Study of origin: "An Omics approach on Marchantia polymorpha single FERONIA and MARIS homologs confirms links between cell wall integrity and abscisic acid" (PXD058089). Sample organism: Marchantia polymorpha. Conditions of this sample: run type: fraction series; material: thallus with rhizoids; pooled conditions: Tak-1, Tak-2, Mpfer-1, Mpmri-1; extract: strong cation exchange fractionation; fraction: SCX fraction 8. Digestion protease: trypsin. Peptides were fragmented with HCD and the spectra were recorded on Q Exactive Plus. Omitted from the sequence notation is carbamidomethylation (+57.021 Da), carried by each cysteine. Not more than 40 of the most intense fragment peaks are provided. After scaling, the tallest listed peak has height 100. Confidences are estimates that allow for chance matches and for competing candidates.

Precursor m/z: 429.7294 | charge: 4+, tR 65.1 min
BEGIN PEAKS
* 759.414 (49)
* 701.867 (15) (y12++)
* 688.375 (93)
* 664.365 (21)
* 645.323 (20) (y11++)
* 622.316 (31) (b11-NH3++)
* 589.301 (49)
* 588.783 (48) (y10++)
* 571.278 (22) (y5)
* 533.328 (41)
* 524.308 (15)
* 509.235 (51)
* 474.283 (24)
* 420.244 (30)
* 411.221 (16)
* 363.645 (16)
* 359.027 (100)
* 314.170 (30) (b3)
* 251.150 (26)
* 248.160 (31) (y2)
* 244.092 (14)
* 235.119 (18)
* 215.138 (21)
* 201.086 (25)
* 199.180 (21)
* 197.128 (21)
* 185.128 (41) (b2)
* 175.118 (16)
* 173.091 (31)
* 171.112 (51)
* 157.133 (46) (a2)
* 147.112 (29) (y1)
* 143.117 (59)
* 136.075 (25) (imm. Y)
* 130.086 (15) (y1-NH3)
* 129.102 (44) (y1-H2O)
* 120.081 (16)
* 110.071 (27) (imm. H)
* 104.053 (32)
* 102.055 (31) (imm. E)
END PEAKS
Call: LAELINEAYKDAHTK
Estimated probability: 0.99
Next best: n/a
Mods: none
Formula: C76H122N20O25
Share of listed intensity explained: 35%
Protein: Nucleoid-associated protein (AXG93_2752s1560, A0A176VUT9)
Residues: 238-252
Stretches of unproven order: L1-A2, N6-K10, D11-H13
Apparently also in the isolation window: HLEEIMLSSVK/3 at m/z 429.23, with b2 251.150, y4 420.244, b4 509.235, y5 533.328, y6 664.365